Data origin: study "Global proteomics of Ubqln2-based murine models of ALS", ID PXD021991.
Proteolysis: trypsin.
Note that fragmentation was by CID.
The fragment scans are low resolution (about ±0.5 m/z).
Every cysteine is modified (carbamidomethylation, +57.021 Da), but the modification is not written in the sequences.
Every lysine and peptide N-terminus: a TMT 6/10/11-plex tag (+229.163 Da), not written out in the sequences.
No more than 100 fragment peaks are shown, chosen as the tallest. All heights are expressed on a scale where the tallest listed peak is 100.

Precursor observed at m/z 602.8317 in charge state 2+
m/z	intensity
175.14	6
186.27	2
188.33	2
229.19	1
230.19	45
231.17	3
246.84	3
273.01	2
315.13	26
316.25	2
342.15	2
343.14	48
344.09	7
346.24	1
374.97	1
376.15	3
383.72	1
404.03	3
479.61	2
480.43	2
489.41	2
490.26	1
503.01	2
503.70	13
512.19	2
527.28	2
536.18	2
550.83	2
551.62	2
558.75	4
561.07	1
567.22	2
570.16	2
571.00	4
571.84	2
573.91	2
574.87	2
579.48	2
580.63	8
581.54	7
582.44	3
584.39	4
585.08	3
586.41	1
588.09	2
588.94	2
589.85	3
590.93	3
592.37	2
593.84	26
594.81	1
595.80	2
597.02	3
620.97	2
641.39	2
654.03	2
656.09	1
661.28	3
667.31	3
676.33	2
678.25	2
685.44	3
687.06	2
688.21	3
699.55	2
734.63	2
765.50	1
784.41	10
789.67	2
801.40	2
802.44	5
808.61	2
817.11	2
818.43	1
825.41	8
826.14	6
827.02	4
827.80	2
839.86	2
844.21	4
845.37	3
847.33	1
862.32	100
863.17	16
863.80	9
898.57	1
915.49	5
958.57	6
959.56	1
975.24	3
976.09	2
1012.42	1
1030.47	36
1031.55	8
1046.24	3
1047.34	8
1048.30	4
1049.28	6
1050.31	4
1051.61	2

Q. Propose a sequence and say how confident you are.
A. LPSGTVMDR (0.99)

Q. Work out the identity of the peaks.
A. 175.14 -> y(1); 862.32 -> y(8); 343.14 -> b(1); 584.39 -> b(4); 685.44 -> b(5); 784.41 -> b(6); 915.49 -> b(7); 1030.47 -> b(8); 404.03 -> y(3)-17; 661.28 -> y(6)-17; 667.31 -> b(5)-18; 315.13 -> a(1); 593.84 -> parent-18^2; 863.17 -> y(8) M+1; 1031.55 -> b(8) M+1

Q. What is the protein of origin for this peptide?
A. Ubiquitin conjugation factor E4 B (Ube4b, Q9ES00, Mus musculus), residues 1118 to 1126 (other genes whose proteins hold it: 1).

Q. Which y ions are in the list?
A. y1 and y8.